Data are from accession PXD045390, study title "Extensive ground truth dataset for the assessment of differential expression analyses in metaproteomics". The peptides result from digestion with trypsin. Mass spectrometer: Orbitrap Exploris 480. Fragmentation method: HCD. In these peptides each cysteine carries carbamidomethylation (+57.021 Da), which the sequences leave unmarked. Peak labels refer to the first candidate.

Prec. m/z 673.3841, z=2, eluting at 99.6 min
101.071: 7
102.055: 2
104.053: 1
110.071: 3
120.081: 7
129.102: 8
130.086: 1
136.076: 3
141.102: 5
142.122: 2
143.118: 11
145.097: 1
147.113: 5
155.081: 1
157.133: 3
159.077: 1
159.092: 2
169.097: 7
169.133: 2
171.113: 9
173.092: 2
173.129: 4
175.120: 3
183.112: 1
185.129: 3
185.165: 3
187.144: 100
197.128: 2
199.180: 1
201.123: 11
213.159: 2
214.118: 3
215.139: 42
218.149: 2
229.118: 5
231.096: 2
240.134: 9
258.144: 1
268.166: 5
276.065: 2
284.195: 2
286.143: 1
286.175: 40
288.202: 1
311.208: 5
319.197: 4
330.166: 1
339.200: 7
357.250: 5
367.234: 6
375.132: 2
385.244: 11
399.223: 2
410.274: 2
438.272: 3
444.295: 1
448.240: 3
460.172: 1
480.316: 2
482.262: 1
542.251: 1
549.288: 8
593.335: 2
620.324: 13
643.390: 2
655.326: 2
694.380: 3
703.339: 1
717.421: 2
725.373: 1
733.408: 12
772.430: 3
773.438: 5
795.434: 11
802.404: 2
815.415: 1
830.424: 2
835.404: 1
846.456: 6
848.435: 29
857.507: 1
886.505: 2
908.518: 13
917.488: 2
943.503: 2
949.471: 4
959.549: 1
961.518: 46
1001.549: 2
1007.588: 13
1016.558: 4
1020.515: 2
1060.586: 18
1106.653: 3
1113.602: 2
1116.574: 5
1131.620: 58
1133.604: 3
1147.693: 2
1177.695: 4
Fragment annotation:
147.11: y1
218.15: y2
319.20: y3
448.24: y4
549.29: y5
620.32: y6
733.41: y7
848.44: y8
961.52: y9
1060.59: y10
1131.62: y11
215.14: b2
286.18: b3
385.24: b4
129.10: y1-H2O
130.09: y1-NH3
201.12: y2-NH3
830.42: y8-H2O
943.50: y9-H2O
197.13: b2-H2O
268.17: b3-H2O
367.23: b4-H2O
480.32: b5-H2O
187.14: a2
357.25: a4
143.12: int(AV-CO)
145.10: int(AT-CO)
155.08: int(AT-H2O)
157.13: int(IA-CO)
171.11: int(AV)
173.09: int(AT)
185.13: int(IA)
185.17: int(VL-CO)
213.16: int(VL)
229.12: int(LD)
231.10: int(TE)
284.20: int(IAV)
399.22: int(AVLD)
102.06: immonium E
Potential peptides:
#1 TIAVLDLATETAK (secure)
Formula: C59H104N14O21 | Calculated monoisotopic mass: 1344.7500 Da | Precursor error: +2.7 ppm | Explained intensity: 71% | Backbone bonds with an ion: 11 of 12 | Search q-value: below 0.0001 | Observed mass: 1344.754 Da | Residues whose order the peaks leave open: T1-I2